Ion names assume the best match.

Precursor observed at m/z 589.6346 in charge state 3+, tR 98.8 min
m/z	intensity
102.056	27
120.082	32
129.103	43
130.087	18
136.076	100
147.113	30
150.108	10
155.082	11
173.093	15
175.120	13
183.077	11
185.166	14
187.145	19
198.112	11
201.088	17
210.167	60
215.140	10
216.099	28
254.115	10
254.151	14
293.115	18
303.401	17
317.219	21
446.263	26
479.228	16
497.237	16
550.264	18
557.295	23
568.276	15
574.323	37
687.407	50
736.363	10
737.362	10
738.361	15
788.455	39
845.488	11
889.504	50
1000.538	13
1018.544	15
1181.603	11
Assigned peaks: 136.08 Y immonium; 889.50 y8+; 687.41 y6+; 129.10 y1-H2O+; 788.46 y7+; 574.32 y5+; 147.11 y1+; 216.10 int(NT); 102.06 a1+; 446.26 y4+; 557.30 y5-NH3+; 317.22 y3+; 187.15 int(TL-CO); 130.09 y1-NH3+; 293.12 int(YE); 201.09 b2+; 497.24 b5-H2O+; 1018.54 y9+; 173.09 a2+; 568.28 b6-H2O+; 1000.54 y9-H2O+; 1181.60 y10+; 183.08 b2-H2O+; 215.14 int(TL)
Possible identities: {"EAVNTAYETTLQEGLK": "very high"}
Modified residues: none
Elemental formula: C76H123N19O29
Calculated mass: 1765.8734 Da
Precursor mass error: +4.8 ppm
From protein: Probable enoyl-CoA hydratase, mitochondrial (Echs1, Q7JR58)
Location: 247-262
Observed mass: 1765.882 Da
Residues whose order the peaks leave open: E1-A2, V3-A6, G14-L15

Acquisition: In terms of species, the sample is from Drosophila melanogaster. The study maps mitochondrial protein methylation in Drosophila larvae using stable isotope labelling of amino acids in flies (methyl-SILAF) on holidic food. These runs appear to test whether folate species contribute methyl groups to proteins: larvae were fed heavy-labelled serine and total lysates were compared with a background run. Digestion protease: trypsin. Fragmentation method: HCD.